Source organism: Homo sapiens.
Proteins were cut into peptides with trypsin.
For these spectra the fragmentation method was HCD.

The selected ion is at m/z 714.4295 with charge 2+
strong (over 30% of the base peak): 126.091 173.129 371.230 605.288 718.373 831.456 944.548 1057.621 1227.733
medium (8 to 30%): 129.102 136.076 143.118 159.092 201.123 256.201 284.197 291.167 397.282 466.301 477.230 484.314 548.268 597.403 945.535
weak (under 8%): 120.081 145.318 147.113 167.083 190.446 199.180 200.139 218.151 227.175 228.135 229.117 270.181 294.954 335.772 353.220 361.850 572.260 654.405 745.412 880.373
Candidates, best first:
#1 TVK(+42.01)LLLLGAGESGK 0.65
#2 (+42.01)-TVKLLLLGAGESGK 0.35
Interpreted peaks (best match): y1 = 147.113, y3 = 291.167, y5 = 477.230, y6 = 548.268, y7 = 605.288, y8 = 718.373, y9 = 831.456, y10 = 944.548, y11 = 1057.621, y12 = 1227.733, b2 = 201.123, b3 = 371.230, b4 = 484.314, b5 = 597.403, y1-H2O = 129.102, b3-H2O = 353.220, b4-H2O = 466.301, a2 = 173.129, internal LL-CO = 199.180, internal LL = 227.175, internal K(+42.01)L-CO = 256.201, internal VK(+42.01) = 270.181, internal K(+42.01)L = 284.197, internal K(+42.01)LL = 397.282, imm(K(ac)-NH3) = 126.091, imm(K(ac)) = 143.118